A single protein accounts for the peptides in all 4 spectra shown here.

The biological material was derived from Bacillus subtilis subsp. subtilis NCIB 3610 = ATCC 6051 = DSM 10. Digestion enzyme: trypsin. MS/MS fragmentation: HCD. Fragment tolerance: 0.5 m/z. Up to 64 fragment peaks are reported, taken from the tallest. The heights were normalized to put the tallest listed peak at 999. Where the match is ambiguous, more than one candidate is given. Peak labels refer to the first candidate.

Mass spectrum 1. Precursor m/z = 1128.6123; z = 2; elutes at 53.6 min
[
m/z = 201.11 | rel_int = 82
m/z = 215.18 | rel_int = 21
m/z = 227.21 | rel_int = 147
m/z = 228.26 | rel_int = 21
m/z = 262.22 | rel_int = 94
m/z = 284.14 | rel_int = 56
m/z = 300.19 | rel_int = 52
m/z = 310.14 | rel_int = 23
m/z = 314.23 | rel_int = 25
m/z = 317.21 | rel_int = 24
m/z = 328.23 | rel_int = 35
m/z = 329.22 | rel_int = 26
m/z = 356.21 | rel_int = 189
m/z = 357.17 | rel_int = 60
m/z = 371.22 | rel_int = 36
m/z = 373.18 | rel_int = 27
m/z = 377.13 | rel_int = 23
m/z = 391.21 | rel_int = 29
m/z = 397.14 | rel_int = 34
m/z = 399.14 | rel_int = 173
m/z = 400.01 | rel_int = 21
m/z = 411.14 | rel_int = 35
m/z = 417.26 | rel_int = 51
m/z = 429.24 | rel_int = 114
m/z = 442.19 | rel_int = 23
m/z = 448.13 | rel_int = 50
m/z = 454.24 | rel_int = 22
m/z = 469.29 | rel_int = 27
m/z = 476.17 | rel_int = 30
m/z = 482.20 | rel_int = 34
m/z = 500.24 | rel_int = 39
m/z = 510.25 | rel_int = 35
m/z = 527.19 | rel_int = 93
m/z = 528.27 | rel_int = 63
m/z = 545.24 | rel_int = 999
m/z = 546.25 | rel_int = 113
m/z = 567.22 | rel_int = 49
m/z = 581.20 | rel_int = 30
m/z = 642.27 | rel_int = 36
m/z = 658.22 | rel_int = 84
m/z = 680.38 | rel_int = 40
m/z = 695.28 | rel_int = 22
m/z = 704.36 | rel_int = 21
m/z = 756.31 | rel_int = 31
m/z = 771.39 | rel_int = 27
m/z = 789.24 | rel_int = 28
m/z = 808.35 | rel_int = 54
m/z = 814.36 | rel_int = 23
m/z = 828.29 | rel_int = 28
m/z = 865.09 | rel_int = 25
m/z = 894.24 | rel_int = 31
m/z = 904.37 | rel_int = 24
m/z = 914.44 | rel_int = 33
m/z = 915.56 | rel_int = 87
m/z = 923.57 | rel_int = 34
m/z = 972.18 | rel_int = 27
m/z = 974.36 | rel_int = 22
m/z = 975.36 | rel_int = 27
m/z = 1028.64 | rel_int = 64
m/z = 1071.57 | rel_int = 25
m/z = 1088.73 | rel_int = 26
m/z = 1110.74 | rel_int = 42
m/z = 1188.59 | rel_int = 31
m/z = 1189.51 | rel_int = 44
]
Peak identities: {"262.22": "y2 +DK", "391.21": "y3 +E", "448.13": "y4 +G", "545.24": "y5 +P", "658.22": "y6 +I", "828.29": "y8 +GL", "915.56": "y9 +S", "201.11": "b2 +TV", "314.23": "b3 +I", "429.24": "b4 +D", "642.27": "b6 +VN", "904.37": "b8 +FD", "373.18": "y3-18", "527.19": "y5-18", "411.14": "b4-18", "510.25": "b5-18", "500.24": "a5", "546.25": "y5 M+1"}
Candidate: TVIDVNFDKPVISGLIPGEDK, probability 99%

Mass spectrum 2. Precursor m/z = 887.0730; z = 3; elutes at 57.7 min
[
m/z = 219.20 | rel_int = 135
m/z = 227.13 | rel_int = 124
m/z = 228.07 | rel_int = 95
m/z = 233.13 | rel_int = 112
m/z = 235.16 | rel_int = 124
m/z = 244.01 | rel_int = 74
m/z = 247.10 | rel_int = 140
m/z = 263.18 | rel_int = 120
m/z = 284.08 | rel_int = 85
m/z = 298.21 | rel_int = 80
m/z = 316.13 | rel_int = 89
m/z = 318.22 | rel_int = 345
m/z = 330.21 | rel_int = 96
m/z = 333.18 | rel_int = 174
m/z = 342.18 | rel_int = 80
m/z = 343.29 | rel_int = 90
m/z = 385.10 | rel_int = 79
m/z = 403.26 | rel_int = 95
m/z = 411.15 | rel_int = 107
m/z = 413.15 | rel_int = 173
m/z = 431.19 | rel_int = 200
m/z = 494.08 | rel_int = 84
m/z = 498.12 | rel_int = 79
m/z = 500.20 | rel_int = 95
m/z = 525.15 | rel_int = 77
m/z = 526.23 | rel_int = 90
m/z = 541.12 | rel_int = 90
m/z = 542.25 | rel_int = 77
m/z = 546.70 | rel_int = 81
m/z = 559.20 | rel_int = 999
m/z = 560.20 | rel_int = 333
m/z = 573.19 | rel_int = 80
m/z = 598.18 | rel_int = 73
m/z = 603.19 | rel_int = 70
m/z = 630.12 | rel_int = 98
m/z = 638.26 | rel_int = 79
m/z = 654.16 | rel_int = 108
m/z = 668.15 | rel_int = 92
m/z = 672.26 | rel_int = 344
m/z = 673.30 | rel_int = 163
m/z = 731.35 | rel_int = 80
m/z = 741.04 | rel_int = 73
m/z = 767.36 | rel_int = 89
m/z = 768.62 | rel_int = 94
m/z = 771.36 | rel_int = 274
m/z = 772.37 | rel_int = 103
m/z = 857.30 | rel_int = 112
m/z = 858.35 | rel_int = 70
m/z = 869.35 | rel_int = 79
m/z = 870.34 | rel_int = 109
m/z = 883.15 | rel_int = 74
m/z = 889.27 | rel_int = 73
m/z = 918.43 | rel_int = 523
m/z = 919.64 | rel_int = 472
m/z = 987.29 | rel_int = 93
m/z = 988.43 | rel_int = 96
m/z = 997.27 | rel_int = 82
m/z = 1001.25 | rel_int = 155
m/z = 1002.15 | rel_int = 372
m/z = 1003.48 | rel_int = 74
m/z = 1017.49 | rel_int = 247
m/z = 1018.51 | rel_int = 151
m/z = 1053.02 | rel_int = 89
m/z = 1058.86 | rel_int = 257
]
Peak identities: {"333.18": "y3 +GEK", "559.20": "y5 +PE", "672.26": "y6 +L", "771.36": "y7 +V", "918.43": "y8 +F", "1017.49": "y9 +V", "889.27": "y15^2+", "411.15": "b3 +SWH", "525.15": "b4 +N", "263.18": "b4^2+", "638.26": "b5 +L", "767.36": "b6 +E", "997.27": "b8 +DD", "630.12": "b10^2+ +FD", "316.13": "y3-17", "731.35": "b12-18^2+", "560.20": "y5 M+1", "673.30": "y6 M+1", "772.37": "y7 M+1", "1018.51": "y9 M+1"}
Candidate: SWHNLEDDFDYGYVFVLPEGEK, probability 99%

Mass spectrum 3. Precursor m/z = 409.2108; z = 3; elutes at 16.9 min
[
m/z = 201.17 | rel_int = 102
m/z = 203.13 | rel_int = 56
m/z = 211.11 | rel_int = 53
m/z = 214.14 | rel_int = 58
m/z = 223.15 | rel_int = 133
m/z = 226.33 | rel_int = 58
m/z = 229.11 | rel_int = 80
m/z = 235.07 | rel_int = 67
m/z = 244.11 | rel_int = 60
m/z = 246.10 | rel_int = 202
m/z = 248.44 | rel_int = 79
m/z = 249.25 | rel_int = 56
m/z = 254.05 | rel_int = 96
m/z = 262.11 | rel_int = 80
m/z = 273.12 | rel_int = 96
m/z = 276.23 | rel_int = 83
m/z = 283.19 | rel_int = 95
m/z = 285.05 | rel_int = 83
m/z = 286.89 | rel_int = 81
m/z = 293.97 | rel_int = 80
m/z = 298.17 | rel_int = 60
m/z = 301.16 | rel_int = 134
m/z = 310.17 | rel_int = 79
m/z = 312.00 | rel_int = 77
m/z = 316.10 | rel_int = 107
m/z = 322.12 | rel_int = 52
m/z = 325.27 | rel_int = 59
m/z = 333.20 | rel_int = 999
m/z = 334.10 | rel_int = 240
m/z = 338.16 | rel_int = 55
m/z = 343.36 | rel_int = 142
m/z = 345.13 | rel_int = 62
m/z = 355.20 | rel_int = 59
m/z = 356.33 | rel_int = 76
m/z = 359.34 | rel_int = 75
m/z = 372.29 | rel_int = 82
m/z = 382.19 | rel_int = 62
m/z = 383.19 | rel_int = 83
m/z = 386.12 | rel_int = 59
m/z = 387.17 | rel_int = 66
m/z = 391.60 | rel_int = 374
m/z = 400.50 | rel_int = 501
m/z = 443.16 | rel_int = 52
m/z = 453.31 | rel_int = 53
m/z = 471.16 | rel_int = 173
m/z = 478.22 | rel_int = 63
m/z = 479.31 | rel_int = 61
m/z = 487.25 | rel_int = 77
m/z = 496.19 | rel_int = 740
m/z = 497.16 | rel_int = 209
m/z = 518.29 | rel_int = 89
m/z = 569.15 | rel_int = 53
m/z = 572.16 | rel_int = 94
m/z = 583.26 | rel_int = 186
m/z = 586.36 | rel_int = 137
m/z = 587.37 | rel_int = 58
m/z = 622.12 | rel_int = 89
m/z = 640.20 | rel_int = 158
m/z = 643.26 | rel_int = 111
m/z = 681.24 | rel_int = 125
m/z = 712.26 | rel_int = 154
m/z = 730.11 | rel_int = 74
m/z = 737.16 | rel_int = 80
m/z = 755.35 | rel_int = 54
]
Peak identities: {"246.10": "y2 +AR", "333.20": "y3 +S", "496.19": "y4 +Y", "583.26": "y5 +S", "640.20": "y6 +G", "755.35": "y7 +D", "301.16": "b3 +KAT", "471.16": "b5 +VA", "586.36": "b6 +D", "643.26": "b7 +G", "322.12": "b7^2+", "229.11": "y2-17", "316.10": "y3-17", "478.22": "y4-18", "382.19": "b4-18", "383.19": "b4-17", "273.12": "a3", "497.16": "y4 M+1", "587.37": "b6 M+1"}
Candidate: KATVADGSYSAR, probability 99%

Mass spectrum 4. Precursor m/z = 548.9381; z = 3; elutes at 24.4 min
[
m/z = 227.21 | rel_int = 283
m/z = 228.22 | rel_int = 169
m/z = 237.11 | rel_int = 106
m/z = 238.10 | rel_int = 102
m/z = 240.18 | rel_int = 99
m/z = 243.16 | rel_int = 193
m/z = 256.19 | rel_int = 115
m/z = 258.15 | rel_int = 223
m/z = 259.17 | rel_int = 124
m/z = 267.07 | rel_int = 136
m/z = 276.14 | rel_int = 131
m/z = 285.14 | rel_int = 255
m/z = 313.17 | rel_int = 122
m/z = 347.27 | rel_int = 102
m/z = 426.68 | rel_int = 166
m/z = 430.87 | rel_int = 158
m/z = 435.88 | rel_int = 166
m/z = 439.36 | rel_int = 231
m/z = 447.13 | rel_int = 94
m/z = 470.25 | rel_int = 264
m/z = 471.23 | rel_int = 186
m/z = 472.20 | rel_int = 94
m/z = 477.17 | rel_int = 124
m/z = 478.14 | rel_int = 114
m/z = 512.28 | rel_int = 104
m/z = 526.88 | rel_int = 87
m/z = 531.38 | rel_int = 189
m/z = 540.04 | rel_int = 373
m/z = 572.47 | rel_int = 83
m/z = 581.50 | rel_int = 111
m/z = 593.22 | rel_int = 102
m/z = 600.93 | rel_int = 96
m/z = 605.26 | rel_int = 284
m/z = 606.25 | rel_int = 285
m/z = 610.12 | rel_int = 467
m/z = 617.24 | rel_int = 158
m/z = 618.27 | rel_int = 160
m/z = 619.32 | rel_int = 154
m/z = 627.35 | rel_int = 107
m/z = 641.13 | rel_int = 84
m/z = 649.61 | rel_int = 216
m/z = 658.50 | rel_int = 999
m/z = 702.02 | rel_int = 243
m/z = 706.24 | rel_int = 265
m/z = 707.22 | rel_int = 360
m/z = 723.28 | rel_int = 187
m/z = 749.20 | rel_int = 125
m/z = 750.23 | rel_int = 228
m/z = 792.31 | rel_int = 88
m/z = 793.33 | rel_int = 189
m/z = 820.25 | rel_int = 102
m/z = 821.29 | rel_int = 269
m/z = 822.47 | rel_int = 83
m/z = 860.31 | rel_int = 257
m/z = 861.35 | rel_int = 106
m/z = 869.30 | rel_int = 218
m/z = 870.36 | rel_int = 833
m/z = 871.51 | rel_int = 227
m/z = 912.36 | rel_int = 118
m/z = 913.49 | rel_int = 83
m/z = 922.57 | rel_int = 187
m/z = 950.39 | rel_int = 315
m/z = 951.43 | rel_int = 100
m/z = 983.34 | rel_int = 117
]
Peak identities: {"276.14": "y2 +EK", "447.13": "y4 +NG", "610.12": "y5 +Y", "723.28": "y6 +I", "860.31": "y7 +H", "581.50": "y10^2+ +TTV", "658.50": "y12^2+ +PG", "702.02": "y13^2+ +S", "243.16": "b3 +GNA", "593.22": "y5-17", "861.35": "y7 M+1"}
Candidate: GNASPGTTVHIYNGEK, probability 99%

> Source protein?
Bacillopeptidase F (bpr, P16397).

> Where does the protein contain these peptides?
SWHNLEDDFDYGYVFVLPEGEK (712-733), GNASPGTTVHIYNGEK (1177-1192), KATVADGSYSAR (1282-1293), TVIDVNFDKPVISGLIPGEDK (1319-1339).

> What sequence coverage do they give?
The protein has 1433 residues and they cover 71 of them (5%).